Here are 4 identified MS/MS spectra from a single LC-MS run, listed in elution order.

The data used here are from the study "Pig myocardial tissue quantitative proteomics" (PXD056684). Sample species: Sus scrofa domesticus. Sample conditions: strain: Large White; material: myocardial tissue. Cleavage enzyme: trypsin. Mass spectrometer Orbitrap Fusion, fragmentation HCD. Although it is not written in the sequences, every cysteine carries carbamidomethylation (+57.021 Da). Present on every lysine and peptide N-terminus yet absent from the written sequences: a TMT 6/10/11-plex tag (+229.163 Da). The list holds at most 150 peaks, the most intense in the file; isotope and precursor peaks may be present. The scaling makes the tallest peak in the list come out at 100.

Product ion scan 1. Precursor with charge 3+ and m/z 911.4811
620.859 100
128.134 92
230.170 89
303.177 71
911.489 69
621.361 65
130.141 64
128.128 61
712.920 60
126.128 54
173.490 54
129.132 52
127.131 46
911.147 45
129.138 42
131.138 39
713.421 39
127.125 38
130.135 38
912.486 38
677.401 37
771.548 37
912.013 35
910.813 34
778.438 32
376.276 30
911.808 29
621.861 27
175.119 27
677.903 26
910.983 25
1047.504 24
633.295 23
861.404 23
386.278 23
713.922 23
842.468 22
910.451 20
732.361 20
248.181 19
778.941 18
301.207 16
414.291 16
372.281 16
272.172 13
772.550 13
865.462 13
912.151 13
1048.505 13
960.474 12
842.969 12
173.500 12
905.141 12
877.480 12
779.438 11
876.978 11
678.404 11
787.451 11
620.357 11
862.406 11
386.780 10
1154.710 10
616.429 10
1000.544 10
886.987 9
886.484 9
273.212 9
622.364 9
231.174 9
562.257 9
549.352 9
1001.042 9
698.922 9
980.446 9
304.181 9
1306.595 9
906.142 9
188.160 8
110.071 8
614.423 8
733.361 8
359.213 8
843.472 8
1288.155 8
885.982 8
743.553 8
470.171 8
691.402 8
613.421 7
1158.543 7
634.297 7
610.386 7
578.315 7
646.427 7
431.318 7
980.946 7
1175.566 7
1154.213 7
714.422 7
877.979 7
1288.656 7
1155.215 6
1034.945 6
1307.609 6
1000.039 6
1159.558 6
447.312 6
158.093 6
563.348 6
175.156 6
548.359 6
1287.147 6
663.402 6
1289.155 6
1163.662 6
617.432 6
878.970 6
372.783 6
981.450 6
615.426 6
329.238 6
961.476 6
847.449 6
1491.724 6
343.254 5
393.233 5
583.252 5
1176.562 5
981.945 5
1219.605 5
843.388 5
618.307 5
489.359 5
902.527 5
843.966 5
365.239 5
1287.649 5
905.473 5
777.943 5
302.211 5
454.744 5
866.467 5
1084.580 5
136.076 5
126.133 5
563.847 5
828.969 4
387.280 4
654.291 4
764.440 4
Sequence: ALKPPCDLAM[Oxidation]QSVEGSDGARR (90%)
Modified residues: oxidation on M10
Chemical formula: C108[13C]8H196N32[15N]2O37S2
Organism: Sus scrofa
Peak assignments: y1 +R = 175.12, b1 +A = 301.21, b2 +L = 414.29, b3 +K = 771.55, b3²⁺ = 386.28, b6²⁺ +PPC = 563.35, b7²⁺ +D = 620.86, b8²⁺ +L = 677.40, b9²⁺ +A = 712.92, y1-NH3 = 158.09, a1 = 273.21, a3 = 743.55, int(PPCD) = 470.17, int(PPCDL) = 583.25, int(PPCDLA) = 654.29, cleaved tag = 230.17, tag reporter = 126.13, tag reporter = 126.13, tag reporter = 127.13, tag reporter = 127.13, tag reporter = 128.13, tag reporter = 128.13, tag reporter = 129.13, tag reporter = 129.14, tag reporter = 130.14, tag reporter = 130.14, tag reporter = 131.14, cleaved tag M+1 = 231.17, b1 M+1 = 302.21, b3²⁺ M+1 = 386.78, b3²⁺ M+2 = 387.28, b6²⁺ M+1 = 563.85, b7²⁺ M+1 = 621.36, b7²⁺ M+2 = 621.86, b7²⁺ M+3 = 622.36, b8²⁺ M+1 = 677.90, b8²⁺ M+2 = 678.40, b9²⁺ M+1 = 713.42, b9²⁺ M+2 = 713.92, b9²⁺ M+3 = 714.42, b3 M+1 = 772.55

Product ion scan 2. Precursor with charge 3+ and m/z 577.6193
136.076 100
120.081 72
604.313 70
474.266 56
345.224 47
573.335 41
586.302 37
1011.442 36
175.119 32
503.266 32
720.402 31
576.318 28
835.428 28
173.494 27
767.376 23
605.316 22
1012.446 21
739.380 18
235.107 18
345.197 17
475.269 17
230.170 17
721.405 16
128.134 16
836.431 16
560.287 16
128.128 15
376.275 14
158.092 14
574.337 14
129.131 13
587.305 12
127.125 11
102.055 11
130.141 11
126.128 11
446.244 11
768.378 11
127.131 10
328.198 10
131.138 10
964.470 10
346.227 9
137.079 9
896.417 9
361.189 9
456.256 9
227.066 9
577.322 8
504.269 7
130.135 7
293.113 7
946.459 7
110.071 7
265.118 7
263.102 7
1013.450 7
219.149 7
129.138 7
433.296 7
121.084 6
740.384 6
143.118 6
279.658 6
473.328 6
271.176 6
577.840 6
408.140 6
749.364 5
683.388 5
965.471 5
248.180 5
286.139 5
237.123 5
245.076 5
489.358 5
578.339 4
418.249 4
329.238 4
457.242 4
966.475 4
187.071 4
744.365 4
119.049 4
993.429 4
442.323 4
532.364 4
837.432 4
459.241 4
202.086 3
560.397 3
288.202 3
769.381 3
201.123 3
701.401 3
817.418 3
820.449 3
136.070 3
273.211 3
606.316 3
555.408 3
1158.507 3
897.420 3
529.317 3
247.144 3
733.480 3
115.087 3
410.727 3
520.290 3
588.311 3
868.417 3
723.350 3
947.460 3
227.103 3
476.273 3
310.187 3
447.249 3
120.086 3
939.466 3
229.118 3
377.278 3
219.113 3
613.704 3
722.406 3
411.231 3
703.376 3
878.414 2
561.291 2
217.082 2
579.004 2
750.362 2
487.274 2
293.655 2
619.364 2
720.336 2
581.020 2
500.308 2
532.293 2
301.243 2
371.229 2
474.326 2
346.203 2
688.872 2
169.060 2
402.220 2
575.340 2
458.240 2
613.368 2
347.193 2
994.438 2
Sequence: DTGTYEDFVEGLR (99%)
Modified residues: only the fixed ones
Chemical formula: C73[13C]4H116N17[15N]O27
Peak assignments: y1 +R = 175.12, y2 +L = 288.20, y3 +G = 345.22, y4 +E = 474.27, y5 +V = 573.34, y6 +F = 720.40, y7 +D = 835.43, y8 +E = 964.47, b1 +D = 345.20, b2 +T = 446.24, b3 +G = 503.27, b4 +T = 604.31, b5 +Y = 767.38, b6 +E = 896.42, b7 +D = 1011.44, b8 +F = 1158.51, y1-NH3 = 158.09, y2-NH3 = 271.18, y3-NH3 = 328.20, y4-H2O = 456.26, y4-NH3 = 457.24, y6-NH3 = 703.38, y7-H2O = 817.42, y8-H2O = 946.46, b4-H2O = 586.30, b5-H2O = 749.36, b6-H2O = 878.41, b7-H2O = 993.43, a2 = 418.25, a4 = 576.32, a5 = 739.38, int(EG-H2O) = 169.06, int(EG) = 187.07, int(VE-CO) = 201.12, int(ED-CO) = 217.08, int(FV-CO) = 219.15, int(ED-H2O) = 227.07, int(VE) = 229.12, int(DF-CO) = 235.11, int(TY-CO) = 237.12, int(ED) = 245.08, int(FV) = 247.14, int(DF) = 263.10, int(TY) = 265.12, int(VEG) = 286.14, int(YE) = 293.11, int(YED) = 408.14, immonium E = 102.06, immonium F = 120.08, immonium Y = 136.08, cleaved tag = 230.17, tag reporter = 126.13, tag reporter = 127.13, tag reporter = 127.13, tag reporter = 128.13, tag reporter = 128.13, tag reporter = 129.13, tag reporter = 129.14, tag reporter = 130.14, tag reporter = 130.14, tag reporter = 131.14, immonium F M+1 = 121.08, immonium Y M+1 = 137.08, b1 M+1 = 346.20, y3 M+1 = 346.23, b2 M+1 = 447.25, y4 M+1 = 475.27, y4 M+2 = 476.27, b3 M+1 = 504.27, y5 M+1 = 574.34, y5 M+2 = 575.34, a4 M+1 = 577.32, b4-H2O M+1 = 587.31, b4-H2O M+2 = 588.31, b4 M+1 = 605.32, b4 M+2 = 606.32, y6 M+1 = 721.41, y6 M+2 = 722.41, a5 M+1 = 740.38, b5-H2O M+1 = 750.36, b5 M+1 = 768.38, b5 M+2 = 769.38, y7 M+1 = 836.43, y7 M+2 = 837.43, b6 M+1 = 897.42, y8-H2O M+1 = 947.46, y8 M+1 = 965.47, y8 M+2 = 966.48, b7-H2O M+1 = 994.44, b7 M+1 = 1012.45, b7 M+2 = 1013.45

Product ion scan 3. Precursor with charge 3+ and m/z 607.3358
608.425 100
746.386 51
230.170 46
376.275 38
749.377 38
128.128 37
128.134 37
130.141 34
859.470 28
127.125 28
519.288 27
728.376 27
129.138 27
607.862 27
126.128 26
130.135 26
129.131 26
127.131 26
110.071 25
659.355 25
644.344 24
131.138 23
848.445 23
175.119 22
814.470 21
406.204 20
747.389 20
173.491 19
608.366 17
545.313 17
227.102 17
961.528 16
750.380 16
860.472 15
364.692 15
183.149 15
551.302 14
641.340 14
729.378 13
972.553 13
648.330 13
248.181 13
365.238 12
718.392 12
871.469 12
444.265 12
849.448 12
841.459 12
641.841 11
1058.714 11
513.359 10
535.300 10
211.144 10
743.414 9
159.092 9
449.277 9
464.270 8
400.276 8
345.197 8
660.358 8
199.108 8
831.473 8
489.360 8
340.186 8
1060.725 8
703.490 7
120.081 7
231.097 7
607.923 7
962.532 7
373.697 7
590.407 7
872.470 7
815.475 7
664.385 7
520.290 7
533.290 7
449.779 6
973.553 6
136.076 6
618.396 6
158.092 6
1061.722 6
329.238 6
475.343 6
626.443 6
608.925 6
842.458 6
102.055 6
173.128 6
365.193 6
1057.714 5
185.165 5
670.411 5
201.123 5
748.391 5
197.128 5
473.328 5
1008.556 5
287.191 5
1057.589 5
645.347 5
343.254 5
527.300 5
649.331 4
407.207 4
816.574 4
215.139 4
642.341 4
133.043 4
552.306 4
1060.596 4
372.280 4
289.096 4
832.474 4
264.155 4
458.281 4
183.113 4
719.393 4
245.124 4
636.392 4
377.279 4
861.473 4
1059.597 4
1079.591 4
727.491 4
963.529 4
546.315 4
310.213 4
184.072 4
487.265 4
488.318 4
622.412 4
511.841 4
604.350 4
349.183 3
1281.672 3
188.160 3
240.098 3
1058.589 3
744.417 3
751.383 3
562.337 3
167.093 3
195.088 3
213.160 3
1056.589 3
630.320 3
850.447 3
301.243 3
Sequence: DVTNSLLVTELGSSR (99%)
Modified residues: only the fixed ones
Chemical formula: C74[13C]4H135N20[15N]O28
Organism: Sus scrofa
Peak assignments: y1 +R = 175.12, y3 +SS = 349.18, y4 +G = 406.20, y5 +L = 519.29, y6 +E = 648.33, y7 +T = 749.38, y8 +V = 848.45, y9 +L = 961.53, b1 +D = 345.20, b2 +V = 444.27, b3 +T = 545.31, b4 +N = 659.36, b5 +S = 746.39, b6 +L = 859.47, b7 +L = 972.55, y1-NH3 = 158.09, y2-NH3 = 245.12, y6-H2O = 630.32, y10-NH3 = 1057.59, b3-H2O = 527.30, b4-H2O = 641.34, b5-H2O = 728.38, b6-H2O = 841.46, a5 = 718.39, a6 = 831.47, immonium E = 102.06, cleaved tag = 230.17, tag reporter = 126.13, tag reporter = 127.13, tag reporter = 127.13, tag reporter = 128.13, tag reporter = 128.13, tag reporter = 129.13, tag reporter = 129.14, tag reporter = 130.14, tag reporter = 130.14, tag reporter = 131.14, y4 M+1 = 407.21, y5 M+1 = 520.29, b3 M+1 = 546.32, b4-H2O M+1 = 642.34, y6 M+1 = 649.33, b4 M+1 = 660.36, a5 M+1 = 719.39, b5-H2O M+1 = 729.38, b5 M+1 = 747.39, b5 M+2 = 748.39, y7 M+1 = 750.38, y7 M+2 = 751.38, a6 M+1 = 832.47, b6-H2O M+1 = 842.46, y8 M+1 = 849.45, y8 M+2 = 850.45, b6 M+1 = 860.47, b6 M+2 = 861.47, y9 M+1 = 962.53, y9 M+2 = 963.53, b7 M+1 = 973.55, y10-NH3 M+1 = 1058.59, y10-NH3 M+2 = 1059.60, y10-NH3 M+3 = 1060.60
Probably co-isolated: VEADVAGHGQEVLIR/3 at m/z 608.00, with b2 = 458.28, b4 = 644.34, b5 = 743.41, b7 = 871.47, y9 = 1008.56, y10 = 1079.59

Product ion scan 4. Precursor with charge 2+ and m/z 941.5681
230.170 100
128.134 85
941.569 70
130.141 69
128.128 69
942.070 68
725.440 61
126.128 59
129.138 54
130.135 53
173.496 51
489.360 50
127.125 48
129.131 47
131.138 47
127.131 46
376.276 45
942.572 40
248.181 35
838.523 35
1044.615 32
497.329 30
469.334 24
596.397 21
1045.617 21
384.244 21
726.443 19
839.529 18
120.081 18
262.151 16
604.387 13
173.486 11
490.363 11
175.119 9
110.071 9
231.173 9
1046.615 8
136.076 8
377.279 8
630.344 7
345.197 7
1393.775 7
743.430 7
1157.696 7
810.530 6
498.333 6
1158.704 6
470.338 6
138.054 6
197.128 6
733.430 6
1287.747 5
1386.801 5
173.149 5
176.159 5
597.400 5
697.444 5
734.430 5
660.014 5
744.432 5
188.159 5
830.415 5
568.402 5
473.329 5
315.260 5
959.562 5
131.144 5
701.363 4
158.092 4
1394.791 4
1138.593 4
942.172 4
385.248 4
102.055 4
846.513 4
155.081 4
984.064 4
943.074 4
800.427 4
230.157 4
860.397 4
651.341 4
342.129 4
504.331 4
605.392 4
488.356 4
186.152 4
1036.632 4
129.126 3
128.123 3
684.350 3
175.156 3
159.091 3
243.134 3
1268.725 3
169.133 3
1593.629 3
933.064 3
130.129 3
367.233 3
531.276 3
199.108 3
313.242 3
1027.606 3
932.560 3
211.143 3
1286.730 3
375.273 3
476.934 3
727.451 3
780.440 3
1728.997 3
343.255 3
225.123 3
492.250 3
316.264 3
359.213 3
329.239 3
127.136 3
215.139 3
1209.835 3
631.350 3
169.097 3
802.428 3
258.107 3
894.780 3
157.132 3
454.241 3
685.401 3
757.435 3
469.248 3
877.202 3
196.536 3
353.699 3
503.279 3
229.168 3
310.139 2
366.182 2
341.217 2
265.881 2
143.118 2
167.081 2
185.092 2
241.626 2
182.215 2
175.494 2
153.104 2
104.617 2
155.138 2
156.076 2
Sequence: VGIPELIVQVRHHR (90%)
Modified residues: only the fixed ones
Chemical formula: C82[13C]4H145N26[15N]O20
Peak assignments: y1 +R = 175.12, y8 = 1044.62, y9 +L = 1157.70, b1 +V = 329.24, b4 +GIP = 596.40, b5 +E = 725.44, b6 +L = 838.52, y1-NH3 = 158.09, y10-H2O = 1268.73, a4 = 568.40, a5 = 697.44, a6 = 810.53, parent-H2O²⁺ = 932.56, parent²⁺ = 941.57, int(IVQ) = 341.22, immonium E = 102.06, immonium H = 110.07, cleaved tag = 230.17, tag reporter = 126.13, tag reporter = 127.13, tag reporter = 127.13, tag reporter = 127.14, tag reporter = 128.12, tag reporter = 128.13, tag reporter = 128.13, tag reporter = 129.13, tag reporter = 129.13, tag reporter = 129.14, tag reporter = 130.13, tag reporter = 130.14, tag reporter = 130.14, tag reporter = 131.14, tag reporter = 131.14, cleaved tag M+1 = 231.17, b4 M+1 = 597.40, b5 M+1 = 726.44, b5 M+2 = 727.45, b6 M+1 = 839.53, parent-H2O²⁺ M+1 = 933.06, parent²⁺ M+1 = 942.07, parent²⁺ M+2 = 942.57, parent²⁺ M+3 = 943.07, y8 M+1 = 1045.62, y8 M+2 = 1046.62, y9 M+1 = 1158.70